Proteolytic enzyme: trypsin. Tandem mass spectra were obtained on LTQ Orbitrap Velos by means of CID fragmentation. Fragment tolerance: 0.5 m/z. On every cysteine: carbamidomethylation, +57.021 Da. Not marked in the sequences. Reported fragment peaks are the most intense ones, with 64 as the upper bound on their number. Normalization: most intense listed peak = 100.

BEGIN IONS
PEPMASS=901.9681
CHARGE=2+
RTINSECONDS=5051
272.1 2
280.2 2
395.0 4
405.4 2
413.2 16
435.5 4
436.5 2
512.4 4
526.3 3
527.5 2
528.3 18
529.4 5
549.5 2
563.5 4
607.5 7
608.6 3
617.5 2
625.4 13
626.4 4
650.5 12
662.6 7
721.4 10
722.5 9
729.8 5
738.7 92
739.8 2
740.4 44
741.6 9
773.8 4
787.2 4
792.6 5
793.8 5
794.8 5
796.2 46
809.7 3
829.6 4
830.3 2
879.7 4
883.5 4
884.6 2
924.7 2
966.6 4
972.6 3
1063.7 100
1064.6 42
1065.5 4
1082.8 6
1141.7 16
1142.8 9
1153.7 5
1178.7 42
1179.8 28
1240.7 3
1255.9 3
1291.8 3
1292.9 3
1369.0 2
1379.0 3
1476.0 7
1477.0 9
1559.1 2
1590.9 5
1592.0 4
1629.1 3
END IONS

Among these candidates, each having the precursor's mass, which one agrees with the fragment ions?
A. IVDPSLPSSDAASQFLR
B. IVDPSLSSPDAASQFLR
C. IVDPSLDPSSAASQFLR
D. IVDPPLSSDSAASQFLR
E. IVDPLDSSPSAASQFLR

Which one? C, IVDPSLDPSSAASQFLR.

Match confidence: firm
Identified fragments: 435.5 -> y3, 512.4 -> b5, 563.5 -> y4, 607.5 -> b6-H2O, 608.6 -> b6-H2O isotope, 625.4 -> b6, 626.4 -> b6 isotope, 650.5 -> y5, 721.4 -> y6, 738.7 -> y14^2, 740.4 -> b7, 741.6 -> b7 isotope, 792.6 -> y7, 796.2 -> y15^2, 879.7 -> y8, 924.7 -> b9, 966.6 -> y9, 1063.7 -> y10, 1064.6 -> y10 isotope, 1082.8 -> b11, 1153.7 -> b12, 1178.7 -> y11, 1179.8 -> y11 isotope, 1240.7 -> b13, 1291.8 -> y12, 1292.9 -> y12 isotope, 1369.0 -> b14, 1476.0 -> y14, 1590.9 -> y15, 1592.0 -> y15 isotope, 1629.1 -> b16